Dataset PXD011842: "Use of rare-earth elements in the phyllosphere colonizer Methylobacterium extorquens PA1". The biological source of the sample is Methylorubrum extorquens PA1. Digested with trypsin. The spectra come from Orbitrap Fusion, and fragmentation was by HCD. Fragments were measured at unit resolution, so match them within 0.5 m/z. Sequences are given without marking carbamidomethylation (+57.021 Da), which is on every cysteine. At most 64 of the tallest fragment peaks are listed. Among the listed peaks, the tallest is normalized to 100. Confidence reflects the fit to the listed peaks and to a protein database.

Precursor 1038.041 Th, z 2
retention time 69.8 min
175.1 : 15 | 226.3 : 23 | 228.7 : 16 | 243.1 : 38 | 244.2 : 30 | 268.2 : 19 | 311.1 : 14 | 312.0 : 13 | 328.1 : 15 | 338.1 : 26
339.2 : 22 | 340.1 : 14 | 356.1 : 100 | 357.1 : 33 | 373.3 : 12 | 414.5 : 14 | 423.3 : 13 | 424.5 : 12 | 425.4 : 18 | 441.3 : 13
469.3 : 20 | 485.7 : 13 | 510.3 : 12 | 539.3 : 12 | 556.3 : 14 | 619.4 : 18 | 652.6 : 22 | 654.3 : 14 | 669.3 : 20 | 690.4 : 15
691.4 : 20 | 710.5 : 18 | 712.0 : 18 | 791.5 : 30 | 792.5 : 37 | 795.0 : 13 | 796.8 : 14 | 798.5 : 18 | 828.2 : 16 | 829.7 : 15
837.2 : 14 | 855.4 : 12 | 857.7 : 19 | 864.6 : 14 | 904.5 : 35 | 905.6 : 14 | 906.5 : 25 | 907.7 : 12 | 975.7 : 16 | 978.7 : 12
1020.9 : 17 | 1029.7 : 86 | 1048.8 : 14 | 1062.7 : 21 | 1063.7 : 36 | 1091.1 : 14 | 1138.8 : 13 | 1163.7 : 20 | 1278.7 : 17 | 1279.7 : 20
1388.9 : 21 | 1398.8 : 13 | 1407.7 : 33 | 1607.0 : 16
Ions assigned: 356.1 (b3); 243.1 (b2); 904.5 (y8); 357.1 (b3 isotope); 791.5 (y7); 1062.7 (y10); 669.3 (b6); 1163.7 (y11); 469.3 (b4); 619.4 (y5); 1278.7 (y12); 1607.0 (y15); 975.7 (y9); 690.4 (y6); 175.1 (y1); 556.3 (b5); 905.6 (y8 isotope); 441.3 (a4); 539.3 (b5-NH3)
Proposed peptides:
1. QNLLSLQDTSALTATTQNR (99%)
Theoretical neutral mass: 2074.0655 Da
Intensity explained: 35%
Measured neutral mass: 2074.067 Da
Residues the ladder does not order: Q1-N2, T15-N18